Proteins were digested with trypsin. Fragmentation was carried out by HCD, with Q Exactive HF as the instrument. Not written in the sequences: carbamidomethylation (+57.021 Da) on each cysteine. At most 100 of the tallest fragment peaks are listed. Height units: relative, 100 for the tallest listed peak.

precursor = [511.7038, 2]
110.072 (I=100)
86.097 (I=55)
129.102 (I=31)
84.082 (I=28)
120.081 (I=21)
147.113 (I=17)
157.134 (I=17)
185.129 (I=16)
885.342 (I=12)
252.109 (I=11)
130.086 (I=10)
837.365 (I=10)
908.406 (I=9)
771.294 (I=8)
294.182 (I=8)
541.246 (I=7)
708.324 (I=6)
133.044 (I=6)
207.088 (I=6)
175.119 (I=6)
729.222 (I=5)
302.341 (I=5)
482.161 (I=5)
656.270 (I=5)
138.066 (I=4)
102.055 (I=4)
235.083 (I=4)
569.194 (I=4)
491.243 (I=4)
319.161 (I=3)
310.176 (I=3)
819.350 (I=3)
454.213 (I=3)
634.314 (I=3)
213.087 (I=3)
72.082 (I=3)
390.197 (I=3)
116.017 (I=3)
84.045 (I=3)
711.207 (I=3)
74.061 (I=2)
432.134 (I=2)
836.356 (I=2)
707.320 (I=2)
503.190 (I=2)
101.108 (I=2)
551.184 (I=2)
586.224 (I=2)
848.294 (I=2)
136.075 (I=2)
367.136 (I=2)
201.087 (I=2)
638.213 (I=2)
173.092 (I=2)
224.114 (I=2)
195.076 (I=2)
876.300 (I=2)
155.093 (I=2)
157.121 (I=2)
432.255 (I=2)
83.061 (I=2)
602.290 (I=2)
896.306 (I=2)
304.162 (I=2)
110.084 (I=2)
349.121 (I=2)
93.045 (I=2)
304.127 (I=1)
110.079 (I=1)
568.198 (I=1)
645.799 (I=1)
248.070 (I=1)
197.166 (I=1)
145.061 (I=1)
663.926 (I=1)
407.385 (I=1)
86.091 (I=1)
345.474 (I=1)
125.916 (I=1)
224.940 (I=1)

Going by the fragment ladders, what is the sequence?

At charge 2+, a precursor m/z of 511.7038 gives a neutral mass of 1021.393 Da.

y ladder from the C-terminus, baseline water + proton = 19.018:
y1 147.113: +128.095 = K
y2 294.182: +147.069 = F
y3 454.213: +160.031 = C(+57.02)
y4 541.246: +87.033 = S
y5 656.270: +115.024 = D
y6 771.294: +115.024 = D
y7 885.342: +114.048 = N
From the last y ion up to MH+: 137.06 = H

b series, read from the N-terminus, starting from a proton (1.007):
b2 252.109: +251.102 = tentatively H + N, order unknown
b3 367.136: +115.027 = D
b4 482.161: +115.025 = D
b5 569.194: +87.033 = S
b6 729.222: +160.028 = C(+57.02)
b7 876.300: +147.078 = F
From: last b ion; to: whole peptide (MH+ - H2O); difference: 128.09 = K

The peptide that matches is HNDDSCFK, with a calculated mass of 1021.392 Da.

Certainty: high, 99%
Annotation: 110.072 [imm H] | 129.102 [y1-H2O] | 84.082 [imm K-NH3] | 120.081 [imm F] | 147.113 [y1] | 885.342 [y7] | 252.109 [b2] | 130.086 [y1-NH3] | 771.294 [y6] | 294.182 [y2] | 541.246 [y4] | 133.044 [imm C(cam)] | 729.222 [b6] | 482.161 [b4] | 656.270 [y5] | 235.083 [b2-NH3] | 569.194 [b5] | 454.213 [y3] | 711.207 [b6-H2O] | 432.134 [int. NDDS] | 503.190 [p-NH3++] | 101.108 [imm K] | 551.184 [b5-H2O] | 848.294 [a7] | 367.136 [b3] | 224.114 [a2] | 876.300 [b7] | 349.121 [b3-H2O] | 248.070 [int. SC]